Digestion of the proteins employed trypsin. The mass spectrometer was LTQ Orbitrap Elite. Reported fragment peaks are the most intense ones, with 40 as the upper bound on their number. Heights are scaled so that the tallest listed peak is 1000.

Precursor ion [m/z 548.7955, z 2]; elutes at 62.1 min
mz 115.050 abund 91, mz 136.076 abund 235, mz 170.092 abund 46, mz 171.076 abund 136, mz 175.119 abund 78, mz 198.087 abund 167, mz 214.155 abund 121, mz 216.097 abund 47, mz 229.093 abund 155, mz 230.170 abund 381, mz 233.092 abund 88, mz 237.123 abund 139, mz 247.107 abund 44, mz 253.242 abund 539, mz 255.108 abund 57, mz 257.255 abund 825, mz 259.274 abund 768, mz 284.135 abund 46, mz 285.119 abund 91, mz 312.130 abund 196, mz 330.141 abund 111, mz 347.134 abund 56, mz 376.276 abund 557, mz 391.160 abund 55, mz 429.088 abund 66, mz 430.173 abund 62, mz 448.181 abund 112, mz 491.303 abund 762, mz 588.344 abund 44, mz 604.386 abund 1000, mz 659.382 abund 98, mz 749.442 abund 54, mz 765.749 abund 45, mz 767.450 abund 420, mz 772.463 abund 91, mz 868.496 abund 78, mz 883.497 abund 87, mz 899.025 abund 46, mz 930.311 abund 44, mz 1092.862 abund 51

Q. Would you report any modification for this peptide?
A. Yes, modified as follows: a TMT 6/10/11-plex tag on K8.

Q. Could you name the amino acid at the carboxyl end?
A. K = lysine.

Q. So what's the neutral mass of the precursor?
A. First m/z − 1.00728, then × 2: 1095.576 Da.

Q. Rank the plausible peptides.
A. GGNTYLDK(tmt)
Confidence: 0.99

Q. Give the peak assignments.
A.
* 376.276 = y1 +K(tmt)
* 491.303 = y2 +D
* 604.386 = y3 +L
* 767.450 = y4 +Y
* 868.496 = y5 +T
* 115.050 = b2 +GG
* 229.093 = b3 +N
* 330.141 = b4 +T
* 749.442 = y4-H2O
* 312.130 = b4-H2O
* 198.087 = int NT-H2O
* 216.097 = int NT
* 136.076 = imm Y
* 230.170 = tag ion

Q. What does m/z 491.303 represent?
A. The ion observed at m/z 491.303 is y2. It represents the last 2 residues (DK), charge 1+.

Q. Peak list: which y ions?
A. y1, y2, y3, y4 and y5.